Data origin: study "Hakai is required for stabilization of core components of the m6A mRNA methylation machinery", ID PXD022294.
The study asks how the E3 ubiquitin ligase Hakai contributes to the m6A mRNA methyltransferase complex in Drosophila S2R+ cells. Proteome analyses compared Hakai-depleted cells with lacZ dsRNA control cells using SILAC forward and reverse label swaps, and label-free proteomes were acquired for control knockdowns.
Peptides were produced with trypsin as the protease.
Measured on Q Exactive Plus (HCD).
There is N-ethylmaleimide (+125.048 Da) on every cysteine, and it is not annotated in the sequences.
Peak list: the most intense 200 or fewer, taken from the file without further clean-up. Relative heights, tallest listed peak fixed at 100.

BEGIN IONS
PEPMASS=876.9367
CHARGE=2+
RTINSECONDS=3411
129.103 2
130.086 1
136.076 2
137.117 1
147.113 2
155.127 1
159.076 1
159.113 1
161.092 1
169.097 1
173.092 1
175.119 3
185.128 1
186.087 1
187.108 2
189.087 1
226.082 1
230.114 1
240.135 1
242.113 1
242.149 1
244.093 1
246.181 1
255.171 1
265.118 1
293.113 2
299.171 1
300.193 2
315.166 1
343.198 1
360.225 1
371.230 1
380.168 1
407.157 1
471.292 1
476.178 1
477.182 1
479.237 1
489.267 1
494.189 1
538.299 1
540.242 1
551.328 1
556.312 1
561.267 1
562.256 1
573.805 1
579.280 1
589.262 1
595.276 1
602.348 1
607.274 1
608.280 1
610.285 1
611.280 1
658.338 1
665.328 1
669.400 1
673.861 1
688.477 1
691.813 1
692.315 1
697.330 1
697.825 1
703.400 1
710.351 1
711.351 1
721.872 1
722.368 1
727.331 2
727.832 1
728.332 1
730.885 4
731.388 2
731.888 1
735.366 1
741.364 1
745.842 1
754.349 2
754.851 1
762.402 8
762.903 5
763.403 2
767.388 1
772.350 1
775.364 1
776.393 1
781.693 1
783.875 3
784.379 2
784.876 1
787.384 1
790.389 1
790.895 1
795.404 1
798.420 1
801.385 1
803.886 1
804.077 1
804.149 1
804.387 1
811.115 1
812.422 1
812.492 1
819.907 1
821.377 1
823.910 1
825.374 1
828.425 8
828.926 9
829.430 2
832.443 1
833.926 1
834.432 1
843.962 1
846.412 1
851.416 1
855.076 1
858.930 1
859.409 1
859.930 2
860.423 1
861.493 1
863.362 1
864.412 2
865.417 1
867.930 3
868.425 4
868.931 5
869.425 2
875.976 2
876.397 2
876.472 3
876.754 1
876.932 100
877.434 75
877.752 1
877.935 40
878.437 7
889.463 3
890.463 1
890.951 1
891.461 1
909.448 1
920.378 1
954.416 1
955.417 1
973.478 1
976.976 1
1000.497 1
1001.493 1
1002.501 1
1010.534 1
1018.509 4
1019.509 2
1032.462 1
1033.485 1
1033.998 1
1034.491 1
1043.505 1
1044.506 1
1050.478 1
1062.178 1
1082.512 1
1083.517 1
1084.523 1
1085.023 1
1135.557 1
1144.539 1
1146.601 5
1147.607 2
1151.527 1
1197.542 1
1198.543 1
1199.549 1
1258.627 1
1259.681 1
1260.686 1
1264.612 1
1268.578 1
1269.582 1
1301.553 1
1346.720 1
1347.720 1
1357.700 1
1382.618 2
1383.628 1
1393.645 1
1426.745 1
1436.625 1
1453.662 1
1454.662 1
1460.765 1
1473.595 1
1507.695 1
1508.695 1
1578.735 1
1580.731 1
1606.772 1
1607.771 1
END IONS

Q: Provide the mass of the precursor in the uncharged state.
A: Using (m/z − 1.00728) × 2, the mass is 1751.859 Da.

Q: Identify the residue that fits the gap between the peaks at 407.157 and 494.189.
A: Here the gap is 87.032, a match for serine (S) with its residue mass of 87.032.

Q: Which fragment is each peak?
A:
* 147.113 = y1
* 246.181 = y2
* 360.225 = y3
* 489.267 = y4
* 602.348 = y5
* 703.400 = y6
* 832.443 = y7
* 889.463 = y8
* 1018.509 = y9
* 1146.601 = y10
* 573.805 = y10++
* 1259.681 = y11
* 1346.720 = y12
* 673.861 = y12++
* 1460.765 = y13
* 730.885 = y13++
* 795.404 = y14++
* 293.113 = b2
* 407.157 = b3
* 494.189 = b4
* 607.274 = b5
* 735.366 = b6
* 864.412 = b7
* 1050.478 = b9
* 1151.527 = b10
* 1264.612 = b11
* 1393.645 = b12
* 697.330 = b12++
* 1507.695 = b13
* 754.349 = b13++
* 1606.772 = b14
* 803.886 = b14++
* 129.103 = y1-H2O
* 130.086 = y1-NH3
* 343.198 = y3-NH3
* 1000.497 = y9-H2O
* 721.872 = y13-H2O++
* 476.178 = b4-H2O
* 589.262 = b5-H2O
* 1032.462 = b9-H2O
* 745.842 = b13-NH3++
* 265.118 = a2
* 579.280 = a5
* 867.930 = p-H2O++
* 868.425 = p-NH3++
* 876.932 = p++
* 226.082 = int. EN-H2O
* 244.093 = int. EN
* 315.166 = int. NSL
* 371.230 = int. LKE
* 136.076 = immonium Y
* 477.182 = b4-H2O iso1
* 608.280 = b5 iso1
* 697.825 = b12++ iso1
* 722.368 = y13-H2O++ iso1
* 731.388 = y13++ iso1
* 731.888 = y13++ iso2
* 754.851 = b13++ iso1
* 804.387 = b14++ iso1
* 865.417 = b7 iso1
* 868.931 = p-NH3++ iso1
* 869.425 = p-NH3++ iso2
* 877.434 = p++ iso1
* 877.935 = p++ iso2
* 878.437 = p++ iso3
* 890.463 = y8 iso1
* 891.461 = y8 iso2
* 1001.493 = y9-H2O iso1
* 1002.501 = y9-H2O iso2
* 1019.509 = y9 iso1
* 1147.607 = y10 iso1
* 1260.686 = y11 iso1
* 1347.720 = y12 iso1
* 1508.695 = b13 iso1
* 1607.771 = b14 iso1

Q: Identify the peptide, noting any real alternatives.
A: YENSLKEGETLENVK (99%)

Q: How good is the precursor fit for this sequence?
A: A theoretical m/z of 876.9362 puts the error at +0.6 ppm.

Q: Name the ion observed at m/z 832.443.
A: It is y7 at m/z 832.443: the last 7 residues (ETLENVK), charge 1+.

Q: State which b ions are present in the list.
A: b2, b3, b4, b5, b6, b7, b9, b10, b11, b12, b13 and b14.